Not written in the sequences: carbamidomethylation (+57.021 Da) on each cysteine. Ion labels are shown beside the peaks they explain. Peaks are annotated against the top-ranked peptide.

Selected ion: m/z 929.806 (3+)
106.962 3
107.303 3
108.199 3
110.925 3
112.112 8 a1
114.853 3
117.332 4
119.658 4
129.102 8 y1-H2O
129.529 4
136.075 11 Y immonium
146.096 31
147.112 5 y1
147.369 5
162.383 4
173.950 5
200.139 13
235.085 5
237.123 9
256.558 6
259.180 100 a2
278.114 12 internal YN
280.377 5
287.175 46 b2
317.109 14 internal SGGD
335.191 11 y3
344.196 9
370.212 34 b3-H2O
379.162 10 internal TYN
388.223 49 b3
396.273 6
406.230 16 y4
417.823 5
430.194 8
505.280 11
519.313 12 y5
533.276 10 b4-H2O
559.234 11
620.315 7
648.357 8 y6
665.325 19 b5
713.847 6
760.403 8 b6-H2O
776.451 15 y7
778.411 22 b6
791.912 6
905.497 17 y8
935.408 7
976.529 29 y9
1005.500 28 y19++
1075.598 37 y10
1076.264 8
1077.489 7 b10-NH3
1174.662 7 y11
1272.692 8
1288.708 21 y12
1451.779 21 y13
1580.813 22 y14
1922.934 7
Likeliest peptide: (+26)-LFTYNISGGDIEYNVVAEKEIASTK
Certainty: 90%
Modified residues: an acetaldehyde adduct on the N-terminus | Monoisotopic mass: 2786.4014 Da | Matched intensity: 74% | Bonds covered: 17 of 24 | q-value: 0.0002

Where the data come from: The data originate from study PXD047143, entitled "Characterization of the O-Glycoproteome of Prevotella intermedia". The sample was obtained from Prevotella intermedia ATCC 25611 = DSM 20706. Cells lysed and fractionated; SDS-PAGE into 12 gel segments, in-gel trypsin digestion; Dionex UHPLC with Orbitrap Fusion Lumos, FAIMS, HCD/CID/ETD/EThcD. Conditions of this sample: strain: ATCC 25611. Peptides were produced with trypsin as the protease. Run on Orbitrap Fusion Lumos.